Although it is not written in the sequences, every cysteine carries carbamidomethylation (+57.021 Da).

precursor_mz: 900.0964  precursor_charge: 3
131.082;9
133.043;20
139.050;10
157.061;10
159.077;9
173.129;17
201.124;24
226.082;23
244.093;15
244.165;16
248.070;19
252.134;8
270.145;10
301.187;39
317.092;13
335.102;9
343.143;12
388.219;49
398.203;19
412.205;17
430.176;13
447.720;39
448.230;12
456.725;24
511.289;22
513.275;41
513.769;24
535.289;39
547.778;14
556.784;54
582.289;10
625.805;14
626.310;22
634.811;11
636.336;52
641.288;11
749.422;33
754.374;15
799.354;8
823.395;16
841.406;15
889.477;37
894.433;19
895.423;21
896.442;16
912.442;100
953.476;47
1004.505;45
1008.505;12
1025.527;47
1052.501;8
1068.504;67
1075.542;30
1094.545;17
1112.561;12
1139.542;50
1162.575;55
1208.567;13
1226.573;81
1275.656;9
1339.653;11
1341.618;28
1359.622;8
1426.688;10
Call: LPSNVDQSALSCSLSADGM[Oxidation]LTFSGPK - 98%
PTMs: oxidation on M19 | Molecular formula: C113H184N30O42S2 | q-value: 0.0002 | Taxon: Bos taurus | Precursor neutral mass: 2697.267 Da
Peak identities:
131.082 internal SA-CO
133.043 imm. C(cam)
159.077 internal SA
173.129 internal LS-CO
201.124 internal LS
244.093 internal DQ
244.165 y2
248.070 internal SC
301.187 y3
317.092 internal SCS-H2O
335.102 internal SCS
388.219 y4
398.203 internal PSNV
511.289 b5
535.289 y5
626.310 b6
636.336 y6
641.288 internal PSNVDQ
749.422 y7
754.374 b7
823.395 b8-H2O
841.406 b8
889.477 y9-CH4SO
895.423 b9-NH3
912.442 b9
953.476 y9
1004.505 y10-CH4SO
1008.505 b10-NH3
1025.527 b10
1068.504 y10
1075.542 y11-CH4SO
1094.545 b11-H2O
1112.561 b11
1139.542 y11
1162.575 y12-CH4SO
1208.567 y12-H2O
1226.573 y12
1275.656 y13-CH4SO
1339.653 y13
1341.618 b13-H2O
1359.622 b13
1426.688 y14

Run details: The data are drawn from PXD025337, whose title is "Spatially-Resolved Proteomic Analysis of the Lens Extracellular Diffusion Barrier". Source organism: Bos taurus. Sample conditions: material: lens cortex (laser capture microdissected). The proteins had been digested by trypsin. Instrument and fragmentation method: Q Exactive Plus, HCD.